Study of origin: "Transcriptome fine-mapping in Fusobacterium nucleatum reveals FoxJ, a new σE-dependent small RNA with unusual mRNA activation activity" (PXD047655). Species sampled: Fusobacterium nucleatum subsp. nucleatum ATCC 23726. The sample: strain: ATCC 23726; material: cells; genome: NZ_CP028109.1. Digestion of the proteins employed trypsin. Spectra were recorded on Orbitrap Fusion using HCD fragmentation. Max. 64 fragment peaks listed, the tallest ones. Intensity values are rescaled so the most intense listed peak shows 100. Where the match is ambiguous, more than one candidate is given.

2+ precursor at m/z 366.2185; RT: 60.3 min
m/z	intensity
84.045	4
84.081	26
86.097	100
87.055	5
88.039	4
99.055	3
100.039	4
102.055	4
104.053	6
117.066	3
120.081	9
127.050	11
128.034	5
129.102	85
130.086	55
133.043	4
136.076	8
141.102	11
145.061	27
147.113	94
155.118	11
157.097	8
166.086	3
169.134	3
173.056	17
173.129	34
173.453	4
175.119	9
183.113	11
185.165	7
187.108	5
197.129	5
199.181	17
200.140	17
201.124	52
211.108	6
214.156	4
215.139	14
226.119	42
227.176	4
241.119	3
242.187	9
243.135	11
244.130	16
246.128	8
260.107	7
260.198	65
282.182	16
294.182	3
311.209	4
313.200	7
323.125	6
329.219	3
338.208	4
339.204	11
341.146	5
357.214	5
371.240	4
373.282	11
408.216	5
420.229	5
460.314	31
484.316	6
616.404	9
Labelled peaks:
- K-NH3 immonium, 84.081
- L/I immonium, 86.097
- a1, 88.039
- y1-H2O, 129.102
- y1-NH3, 130.086
- a2, 145.061
- y1, 147.113
- internal GV, 157.097
- b2, 173.056
- internal SL-CO, 173.129
- internal SL-H2O, 183.113
- internal VS, 187.108
- internal LI-CO, 199.181
- internal SL, 201.124
- internal LI, 227.176
- y2-H2O, 242.187
- a3, 244.130
- y2, 260.198
- b4-H2O, 341.146
- p-H2O(2+), 357.214
- y3, 373.282
- y4, 460.314
- y6, 616.404
Proposed sequence: N[Deamidated]GVSLIK (0.99)
Precursor error: -0.1 ppm
Protein match: Methionine--tRNA ligase (metG, Q8RE57)
Protein positions: 618-624
Taxon: Fusobacterium nucleatum
Residues whose order the peaks leave open: none